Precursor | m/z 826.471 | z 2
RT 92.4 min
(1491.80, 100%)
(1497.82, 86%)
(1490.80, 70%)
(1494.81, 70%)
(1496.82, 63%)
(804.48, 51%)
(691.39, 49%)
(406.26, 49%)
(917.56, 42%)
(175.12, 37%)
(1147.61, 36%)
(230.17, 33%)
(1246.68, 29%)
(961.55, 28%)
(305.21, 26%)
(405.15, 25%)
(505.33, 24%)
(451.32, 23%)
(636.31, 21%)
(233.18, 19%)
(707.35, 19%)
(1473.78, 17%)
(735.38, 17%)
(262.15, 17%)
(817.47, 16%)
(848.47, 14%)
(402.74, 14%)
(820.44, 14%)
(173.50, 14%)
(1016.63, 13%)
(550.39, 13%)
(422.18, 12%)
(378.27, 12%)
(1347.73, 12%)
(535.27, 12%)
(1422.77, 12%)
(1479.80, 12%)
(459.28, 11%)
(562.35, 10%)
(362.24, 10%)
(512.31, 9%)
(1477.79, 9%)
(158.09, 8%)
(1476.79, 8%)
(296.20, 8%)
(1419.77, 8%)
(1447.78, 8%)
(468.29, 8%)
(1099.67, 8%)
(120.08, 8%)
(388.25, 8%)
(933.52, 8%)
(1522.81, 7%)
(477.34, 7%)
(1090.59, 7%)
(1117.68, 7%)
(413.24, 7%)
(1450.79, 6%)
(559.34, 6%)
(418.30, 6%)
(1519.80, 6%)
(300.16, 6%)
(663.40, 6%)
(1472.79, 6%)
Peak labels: b5 (804.48) | b4 (691.39) | b1 (406.26) | b6 (917.56) | y1 (175.12) | y10 (1147.61) | y11 (1246.68) | y8 (961.55) | whole tag (305.21) | y3-NH3 (405.15) | b2 (505.33) | y5 (636.31) | y6 (735.38) | y2 (262.15) | precursor-H2O²⁺ (817.47) | y7 (848.47) | b7 (1016.63) | y3 (422.18) | a1 (378.27) | y4 (535.27) | b3 (562.35) | y1-NH3 (158.09) | b8-H2O (1099.67) | a2 (477.34) | y9 (1090.59) | b8 (1117.68) | GELL internal (413.24) | GEL internal (300.16) | a4 (663.40)
Assignment: [TMTpro]-TVGELLVTIC[Carbamidomethyl]SR
Estimated confidence: 99%
Could also be: nothing close
Modified residues: a TMTpro tag on the N-terminus and carbamidomethylation on C10
Explained intensity: 45%
Cleavages seen: 11 of 11
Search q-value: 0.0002
Species: Rattus norvegicus
Measured neutral mass: 1650.927 Da
Order not fixed by the main ion series: none

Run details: The analysed material came from Rattus norvegicus. Recorded for this sample: material: whole brain. Protein digestion was performed with trypsin. The mass spectrometer used was Orbitrap Fusion, with HCD as the fragmentation method.